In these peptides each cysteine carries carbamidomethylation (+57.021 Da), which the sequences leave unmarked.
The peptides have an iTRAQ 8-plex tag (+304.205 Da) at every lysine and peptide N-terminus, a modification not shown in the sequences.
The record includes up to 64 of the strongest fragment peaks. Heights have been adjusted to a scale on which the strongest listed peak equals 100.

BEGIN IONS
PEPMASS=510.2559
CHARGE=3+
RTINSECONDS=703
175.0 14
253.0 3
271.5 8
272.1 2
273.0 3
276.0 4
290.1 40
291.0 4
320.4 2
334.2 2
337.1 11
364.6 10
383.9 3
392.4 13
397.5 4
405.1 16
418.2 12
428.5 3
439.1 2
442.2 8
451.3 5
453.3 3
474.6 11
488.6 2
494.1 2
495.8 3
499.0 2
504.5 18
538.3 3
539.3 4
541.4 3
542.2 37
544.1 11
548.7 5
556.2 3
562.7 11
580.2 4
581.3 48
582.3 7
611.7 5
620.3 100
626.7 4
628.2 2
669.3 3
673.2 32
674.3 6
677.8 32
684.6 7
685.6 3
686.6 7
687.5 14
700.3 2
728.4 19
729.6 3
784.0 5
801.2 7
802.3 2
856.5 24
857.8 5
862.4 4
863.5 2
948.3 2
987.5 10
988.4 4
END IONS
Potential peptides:
#1 LYFQMHDDR: firm
Monoisotopic mass: 1527.7447 Da | Share of listed intensity explained: 75% | Cleavages seen: 8 of 8 | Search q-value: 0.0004 | Protein match: N-terminal acetyltransferase A complex subunit NAT1 (NAT1, P12945) | Location: 614-622 | Taxon: Saccharomyces cerevisiae
Matched peaks:
175.0 → y1+
290.1 → y2+
405.1 → y3+
542.2 → y4+
271.5 → y4++
673.2 → y5+
337.1 → y5++
801.2 → y6+
948.3 → y7+
474.6 → y7++
556.2 → y8++
418.2 → b1+
581.3 → b2+
728.4 → b3+
364.6 → b3++
856.5 → b4+
987.5 → b5+
562.7 → b6++
620.3 → b7++
677.8 → b8++
273.0 → y2-NH3+
504.5 → precursor-H2O+++
582.3 → b2+ M+1
674.3 → y5+ M+1
802.3 → y6+ M+1
988.4 → b5+ M+1

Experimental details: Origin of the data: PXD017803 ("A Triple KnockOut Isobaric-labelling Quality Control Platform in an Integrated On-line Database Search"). Sample species: Saccharomyces cerevisiae. The study presents a quality control platform for isobaric-tag (TMTpro) quantification built on a Triple Knock-Out yeast digest standard, in which knockout channels reveal ratio compression from ion interference. Labelled standard digests are acquired with different acquisition methods to compare interference and instrument performance. The protease used was trypsin. Frag. method: CID. Fragments were measured at unit resolution, so match them within 0.5 m/z.